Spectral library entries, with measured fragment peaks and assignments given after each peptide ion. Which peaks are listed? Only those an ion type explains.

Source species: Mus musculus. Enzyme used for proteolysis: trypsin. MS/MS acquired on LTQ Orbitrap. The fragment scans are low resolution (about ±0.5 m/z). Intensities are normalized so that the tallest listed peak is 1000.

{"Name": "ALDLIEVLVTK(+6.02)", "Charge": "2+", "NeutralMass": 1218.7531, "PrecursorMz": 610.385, "peaks": [[353.39, 985, "y3"], [413.12, 258, "b4"], [466.45, 184, "y4"], [526.25, 214, "b5"], [565.30, 400, "y5"], [655.35, 89, "b6"], [694.56, 1000, "y6"], [754.31, 995, "b7"], [807.67, 556, "y7"], [867.28, 678, "b8"], [920.66, 107, "y8"], [966.54, 340, "b9"], [1035.63, 412, "y9"], [1067.72, 110, "b10"]]}
Confidence in the match: 99%